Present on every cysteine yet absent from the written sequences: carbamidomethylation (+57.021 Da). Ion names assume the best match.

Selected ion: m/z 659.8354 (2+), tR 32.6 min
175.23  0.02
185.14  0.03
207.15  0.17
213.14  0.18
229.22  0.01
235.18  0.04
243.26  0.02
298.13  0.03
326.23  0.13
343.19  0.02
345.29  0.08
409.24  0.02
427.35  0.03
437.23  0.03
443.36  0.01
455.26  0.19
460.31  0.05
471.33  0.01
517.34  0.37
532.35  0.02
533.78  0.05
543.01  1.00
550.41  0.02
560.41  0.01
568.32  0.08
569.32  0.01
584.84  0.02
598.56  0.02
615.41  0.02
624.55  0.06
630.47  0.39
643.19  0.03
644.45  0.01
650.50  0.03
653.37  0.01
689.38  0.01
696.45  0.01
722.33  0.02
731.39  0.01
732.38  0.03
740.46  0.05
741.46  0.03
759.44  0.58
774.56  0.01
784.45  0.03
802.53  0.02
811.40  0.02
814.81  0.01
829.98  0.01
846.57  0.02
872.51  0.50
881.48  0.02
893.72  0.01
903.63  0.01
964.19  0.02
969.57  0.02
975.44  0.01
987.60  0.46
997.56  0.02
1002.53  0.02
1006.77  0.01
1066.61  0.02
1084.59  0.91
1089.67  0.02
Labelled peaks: y1 +R (175.23), y3 +AV (345.29), y4 +D (460.31), y5 +G (517.34), y6 +I (630.47), y7 +E (759.44), y8 +I (872.51), y9 +D (987.60), y10 +P (1084.59), y10^2 (543.01), y11^2 +Y (624.55), b2 +AY (235.18), y9-H2O (969.57), b7-H2O (784.45), a2 (207.15), a5 (532.35)
Possible identities:
- AYPDIEIGDAVR, 99%
Modified residues: none | Molecular formula: C58H91N15O20 | Monoisotopic mass: 1317.6565 Da | Cleavages seen: 10 of 11 | Order not shown by the fragments: A10-V11

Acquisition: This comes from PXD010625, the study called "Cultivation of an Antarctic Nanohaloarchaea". The sample: run type: fraction series; organism: Candidatus Nanohaloarchaeum antarcticus with Halorubrum lacusprofundi (enrichment co-culture); material: cells (whole cell protein extract); extract: SDS-PAGE gel slice, in-gel trypsin digest; fraction: gel slice 95-175 kDa. The proteins had been digested by trypsin. The data come from Orbitrap Fusion Lumos. The fragment scans are low resolution (about ±0.5 m/z).